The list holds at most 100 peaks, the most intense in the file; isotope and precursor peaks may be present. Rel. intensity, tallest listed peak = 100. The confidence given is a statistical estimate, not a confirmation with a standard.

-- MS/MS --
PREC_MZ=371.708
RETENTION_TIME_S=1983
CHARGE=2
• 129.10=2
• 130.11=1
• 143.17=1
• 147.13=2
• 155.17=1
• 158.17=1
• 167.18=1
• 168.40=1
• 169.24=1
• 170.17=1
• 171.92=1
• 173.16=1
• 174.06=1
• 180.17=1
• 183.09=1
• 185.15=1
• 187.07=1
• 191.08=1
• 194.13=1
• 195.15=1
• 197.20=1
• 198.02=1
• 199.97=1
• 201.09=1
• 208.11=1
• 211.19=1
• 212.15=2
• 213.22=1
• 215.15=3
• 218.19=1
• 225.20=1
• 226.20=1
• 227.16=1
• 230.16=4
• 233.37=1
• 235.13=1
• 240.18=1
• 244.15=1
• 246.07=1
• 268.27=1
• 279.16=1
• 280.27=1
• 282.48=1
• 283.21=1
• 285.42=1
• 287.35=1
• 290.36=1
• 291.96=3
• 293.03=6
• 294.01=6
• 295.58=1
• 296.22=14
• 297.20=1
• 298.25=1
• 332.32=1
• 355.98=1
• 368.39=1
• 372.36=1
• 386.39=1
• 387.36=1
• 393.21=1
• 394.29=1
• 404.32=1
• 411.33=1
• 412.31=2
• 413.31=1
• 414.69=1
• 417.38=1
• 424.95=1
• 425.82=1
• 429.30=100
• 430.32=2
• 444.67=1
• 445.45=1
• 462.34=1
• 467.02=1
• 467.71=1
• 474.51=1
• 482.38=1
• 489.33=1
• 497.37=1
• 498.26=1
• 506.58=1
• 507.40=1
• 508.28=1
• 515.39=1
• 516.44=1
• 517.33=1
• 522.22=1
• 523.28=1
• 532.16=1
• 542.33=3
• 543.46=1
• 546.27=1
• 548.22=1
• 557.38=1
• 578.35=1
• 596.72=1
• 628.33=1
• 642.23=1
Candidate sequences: {"EALPNAK": "99%"}
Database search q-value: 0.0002
Protein: Large ribosomal subunit protein uL14 (rplN, Q6MJ24)
Precursor neutral mass: 741.401 Da
Order not shown by the fragments: E1-A2, P4-K7
Fragment matches: 429.30 y4+, 215.15 y4++, 542.33 y5+, 296.22 b3-H2O+, 430.32 y4+ 13C, 543.46 y5+ 13C

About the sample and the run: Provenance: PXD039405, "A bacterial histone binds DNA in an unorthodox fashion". Conditions of this sample: organism: Bdellovibrio bacteriovorus; material: cells; extract: sucrose gradient top fraction (soluble cytosolic proteins); method: LTQ Orbitrap Velos, CID, 120 min stepped gradient. The peptides result from digestion with trypsin. The technique used to fragment the peptides was CID. Low-resolution MS/MS; allow 0.5 m/z on fragment masses.